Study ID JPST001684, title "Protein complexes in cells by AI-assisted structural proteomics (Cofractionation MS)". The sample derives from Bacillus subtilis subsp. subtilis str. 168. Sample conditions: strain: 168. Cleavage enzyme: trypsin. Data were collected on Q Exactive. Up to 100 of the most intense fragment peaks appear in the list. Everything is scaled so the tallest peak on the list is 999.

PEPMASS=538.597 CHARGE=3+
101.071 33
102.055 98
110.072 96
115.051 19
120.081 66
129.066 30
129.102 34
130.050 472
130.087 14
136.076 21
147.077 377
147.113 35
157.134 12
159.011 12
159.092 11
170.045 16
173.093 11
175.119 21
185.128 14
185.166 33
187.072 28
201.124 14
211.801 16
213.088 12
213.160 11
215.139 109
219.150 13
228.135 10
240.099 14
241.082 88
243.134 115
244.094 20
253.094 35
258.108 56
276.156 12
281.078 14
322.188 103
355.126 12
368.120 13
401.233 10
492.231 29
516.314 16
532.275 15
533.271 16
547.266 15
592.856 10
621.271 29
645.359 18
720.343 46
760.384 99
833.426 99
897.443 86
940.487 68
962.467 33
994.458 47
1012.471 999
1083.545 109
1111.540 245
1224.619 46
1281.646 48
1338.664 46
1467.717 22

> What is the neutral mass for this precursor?
Taking the proton mass 1.00728 off the m/z and then multiplying by 3 gives 1612.769 Da.

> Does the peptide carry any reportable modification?
No, there is none to report.

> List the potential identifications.
RMLMLDHDVLGGEQ - high, 99%

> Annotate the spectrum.
101.071 imm Q, 102.055 imm E, 110.072 imm H, 115.051 int GG, 129.066 y1-H2O, 130.050 y1-NH3, 147.077 y1, 185.166 int VL-CO, 187.072 int GE, 213.160 int VL, 228.135 int LGG, 244.094 int GGE, 253.094 int DH, 258.108 y2-H2O, 368.120 int DHD, 401.233 b3, 532.275 b4, 547.266 b9-H2O++, 645.359 b5, 720.343 y13-H2O++, 760.384 b6, 897.443 b7, 994.458 b8-H2O, 1012.471 b8, 1083.545 a9, 1111.540 b9, 1224.619 b10, 1281.646 b11, 1338.664 b12, 1467.717 b13

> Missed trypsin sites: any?
1; cleavage was missed after R1.